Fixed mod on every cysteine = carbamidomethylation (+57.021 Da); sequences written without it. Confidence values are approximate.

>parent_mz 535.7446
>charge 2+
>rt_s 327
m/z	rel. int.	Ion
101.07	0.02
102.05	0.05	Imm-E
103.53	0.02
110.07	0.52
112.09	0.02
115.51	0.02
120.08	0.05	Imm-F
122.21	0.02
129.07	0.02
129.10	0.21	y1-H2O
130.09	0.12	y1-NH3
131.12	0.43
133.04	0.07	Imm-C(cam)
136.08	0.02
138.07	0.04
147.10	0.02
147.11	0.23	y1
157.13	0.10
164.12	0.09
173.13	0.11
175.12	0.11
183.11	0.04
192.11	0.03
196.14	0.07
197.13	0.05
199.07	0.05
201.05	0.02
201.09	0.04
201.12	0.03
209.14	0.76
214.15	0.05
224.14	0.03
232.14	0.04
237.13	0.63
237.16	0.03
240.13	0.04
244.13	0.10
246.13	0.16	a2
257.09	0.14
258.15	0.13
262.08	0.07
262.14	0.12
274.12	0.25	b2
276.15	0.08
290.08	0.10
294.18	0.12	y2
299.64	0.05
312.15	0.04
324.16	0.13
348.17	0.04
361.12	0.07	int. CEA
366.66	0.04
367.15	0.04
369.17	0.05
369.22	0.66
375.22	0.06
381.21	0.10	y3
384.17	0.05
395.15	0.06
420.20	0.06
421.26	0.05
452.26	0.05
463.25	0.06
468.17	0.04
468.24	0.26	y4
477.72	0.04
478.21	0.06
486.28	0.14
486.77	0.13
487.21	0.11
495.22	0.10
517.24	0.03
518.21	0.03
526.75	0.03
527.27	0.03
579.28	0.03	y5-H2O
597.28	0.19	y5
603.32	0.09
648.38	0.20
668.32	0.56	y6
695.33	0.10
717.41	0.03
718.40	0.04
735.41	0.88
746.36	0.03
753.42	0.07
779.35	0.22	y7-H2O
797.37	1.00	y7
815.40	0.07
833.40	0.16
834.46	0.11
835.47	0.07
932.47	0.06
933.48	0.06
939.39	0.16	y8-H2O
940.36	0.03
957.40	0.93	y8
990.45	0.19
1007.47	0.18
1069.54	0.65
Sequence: LCEAESSFK
Chance of being right: 99%
Modifications: only the fixed ones
Formula: C45H71N11O17S
Intensity explained: 34%
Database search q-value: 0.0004

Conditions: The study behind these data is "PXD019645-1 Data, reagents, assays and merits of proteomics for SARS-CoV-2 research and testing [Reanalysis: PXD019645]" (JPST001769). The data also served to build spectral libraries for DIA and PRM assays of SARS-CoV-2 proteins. Proteolytic enzyme: trypsin. Acquisition instrument: Orbitrap Fusion Lumos.